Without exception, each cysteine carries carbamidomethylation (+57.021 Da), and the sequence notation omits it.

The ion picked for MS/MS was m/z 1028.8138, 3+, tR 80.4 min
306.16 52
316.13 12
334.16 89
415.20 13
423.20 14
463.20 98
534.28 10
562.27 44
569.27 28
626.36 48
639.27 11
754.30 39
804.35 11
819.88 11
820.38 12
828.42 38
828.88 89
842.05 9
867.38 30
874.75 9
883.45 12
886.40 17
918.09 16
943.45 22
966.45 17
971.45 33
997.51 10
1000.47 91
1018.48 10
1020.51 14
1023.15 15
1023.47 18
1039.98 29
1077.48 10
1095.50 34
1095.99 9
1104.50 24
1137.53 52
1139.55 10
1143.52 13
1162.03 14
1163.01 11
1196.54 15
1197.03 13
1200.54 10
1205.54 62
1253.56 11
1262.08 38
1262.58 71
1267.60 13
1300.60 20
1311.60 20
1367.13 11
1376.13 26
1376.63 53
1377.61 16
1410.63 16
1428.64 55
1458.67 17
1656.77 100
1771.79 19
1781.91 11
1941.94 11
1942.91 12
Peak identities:
a2	306.16
internal WE	316.13
b2	334.16
internal WEV	415.20
internal HGID	423.20
b3	463.20
b4	562.27
y10(2+)	569.27
y5	626.36
y15-H2O(2+)	819.88
y15-NH3(2+)	820.38
y7	828.42
y15(2+)	828.88
y16(2+)	886.40
y8	943.45
y18(2+)	971.45
y9	1000.47
y19(2+)	1039.98
y20-H2O(2+)	1095.50
y20-NH3(2+)	1095.99
y20(2+)	1104.50
y10	1137.53
b9	1143.52
y21(2+)	1162.03
y22-NH3(2+)	1197.03
b10	1200.54
y22(2+)	1205.54
y23-NH3(2+)	1253.56
y23(2+)	1262.08
y23(2+) M+1	1262.58
y11	1300.60
y24(2+)	1311.60
y25-H2O(2+)	1367.13
y25(2+)	1376.13
y25(2+) M+1	1376.63
b12-H2O	1410.63
b12	1428.64
y13	1458.67
y15	1656.77
y16	1771.79
Putative IDs:
* FWEVISDEHGIDPTGTYHGDSDLQLD(-h2o)R: likely
Measured neutral mass: 3083.420 Da

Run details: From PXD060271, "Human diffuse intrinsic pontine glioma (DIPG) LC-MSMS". organism=Homo sapiens. The study examines how H3.3K27M oncohistones drive CREB5/ID1 expression to sustain stem-like states in diffuse intrinsic pontine glioma (DIPG) cells, and how CREB5 works with the chromatin remodeler BRG1. This dataset is an anti-Flag immunoprecipitation mass spectrometry experiment in DIPG cells, comparing a Flag-tagged bait with an empty vector control. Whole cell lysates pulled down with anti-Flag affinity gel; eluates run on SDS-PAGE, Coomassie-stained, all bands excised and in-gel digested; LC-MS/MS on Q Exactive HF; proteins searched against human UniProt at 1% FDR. Digestion: trypsin. For these measurements the instrument was Q Exactive HF and fragmentation was done by HCD.